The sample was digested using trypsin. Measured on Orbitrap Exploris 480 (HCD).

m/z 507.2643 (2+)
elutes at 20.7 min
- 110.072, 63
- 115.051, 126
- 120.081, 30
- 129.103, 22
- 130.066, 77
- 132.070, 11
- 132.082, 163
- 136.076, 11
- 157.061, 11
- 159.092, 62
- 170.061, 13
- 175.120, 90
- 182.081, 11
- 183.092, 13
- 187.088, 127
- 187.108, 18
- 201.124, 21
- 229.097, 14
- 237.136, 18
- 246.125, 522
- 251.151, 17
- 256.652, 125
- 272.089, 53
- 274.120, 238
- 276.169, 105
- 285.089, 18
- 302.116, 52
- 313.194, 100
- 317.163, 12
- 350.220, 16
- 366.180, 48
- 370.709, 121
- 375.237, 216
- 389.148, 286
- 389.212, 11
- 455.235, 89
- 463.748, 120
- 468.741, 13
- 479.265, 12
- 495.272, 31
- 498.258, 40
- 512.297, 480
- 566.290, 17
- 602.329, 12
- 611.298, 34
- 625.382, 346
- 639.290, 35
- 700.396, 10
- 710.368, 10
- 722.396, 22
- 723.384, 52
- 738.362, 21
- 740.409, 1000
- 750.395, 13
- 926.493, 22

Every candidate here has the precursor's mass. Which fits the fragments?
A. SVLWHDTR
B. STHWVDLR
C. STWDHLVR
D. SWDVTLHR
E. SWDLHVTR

E, sequence SWDLHVTR. Matched b and y ion counts: 6 for A, 4 for B, 3 for C, 9 for D and 15 for E.

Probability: 0.99
Annotation:
740.409	y6+
246.125	a2+
512.297	y4+
625.382	y5+
389.148	b3+
274.120	b2+
375.237	y3+
256.652	y4++
370.709	y6++
463.748	y7++
276.169	y2+
313.194	y5++
175.120	y1+
455.235	y7-NH3++
110.072	imm. H
159.092	imm. W
302.116	internal-WD
723.384	y6-NH3+
366.180	internal-DLH
498.258	precursor-H2O++
639.290	b5+
611.298	a5+
495.272	y4-NH3+
722.396	y6-H2O+
926.493	y7+
201.124	internal-VT
738.362	b6+
237.136	internal-HV
251.151	internal-LH
350.220	internal-LHV
710.368	a6+